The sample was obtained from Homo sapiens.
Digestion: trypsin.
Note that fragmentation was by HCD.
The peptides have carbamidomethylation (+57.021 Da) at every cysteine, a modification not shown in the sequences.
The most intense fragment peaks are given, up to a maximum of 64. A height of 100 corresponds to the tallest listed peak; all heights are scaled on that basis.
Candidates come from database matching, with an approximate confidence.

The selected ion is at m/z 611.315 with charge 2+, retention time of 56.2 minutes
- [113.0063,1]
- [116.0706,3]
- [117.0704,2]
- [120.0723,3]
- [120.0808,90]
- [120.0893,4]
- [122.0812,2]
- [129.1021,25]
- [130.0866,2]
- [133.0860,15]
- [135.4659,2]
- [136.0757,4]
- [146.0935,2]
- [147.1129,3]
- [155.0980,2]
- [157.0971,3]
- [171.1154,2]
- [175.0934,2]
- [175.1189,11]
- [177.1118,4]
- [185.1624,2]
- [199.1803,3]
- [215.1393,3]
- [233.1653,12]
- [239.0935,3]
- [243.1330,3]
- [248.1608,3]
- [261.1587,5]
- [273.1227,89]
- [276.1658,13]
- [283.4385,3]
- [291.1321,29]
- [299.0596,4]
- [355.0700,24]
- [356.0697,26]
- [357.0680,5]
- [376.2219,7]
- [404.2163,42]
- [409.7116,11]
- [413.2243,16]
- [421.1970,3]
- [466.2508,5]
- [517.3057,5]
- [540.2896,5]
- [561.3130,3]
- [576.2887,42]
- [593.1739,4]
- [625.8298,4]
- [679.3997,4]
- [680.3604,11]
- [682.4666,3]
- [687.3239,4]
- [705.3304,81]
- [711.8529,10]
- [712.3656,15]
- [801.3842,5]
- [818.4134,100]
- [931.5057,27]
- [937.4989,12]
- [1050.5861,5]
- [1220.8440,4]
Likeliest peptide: (ac)-TFLLEYHTR [0.90]
Mods: acetylation on the N-terminus | Calculated mass: 1220.6190 Da | Backbone bonds with an ion: 7 of 8 | Protein: Sorting nexin-32 (SNX32, Q86XE0) | Location: 212-220 | Taxon: Homo sapiens | Precursor neutral mass: 1220.615 Da
Identified fragments: 116.0706 [a(1)], 120.0808 [imm. F], 136.0757 [imm. Y], 175.1189 [y(1)], 215.1393 [LE-CO internal], 233.1653 [FL-CO internal], 243.1330 [LE internal], 261.1587 [FL internal], 273.1227 [b(2)-H2O], 276.1658 [y(2)], 291.1321 [b(2)], 376.2219 [a(3)], 404.2163 [b(3)], 409.7116 [y(6)^2+], 413.2243 [y(3)], 466.2508 [y(7)^2+], 517.3057 [b(4)], 576.2887 [y(4)], 687.3239 [y(5)-H2O], 705.3304 [y(5)], 801.3842 [y(6)-NH3], 818.4134 [y(6)], 931.5057 [y(7)]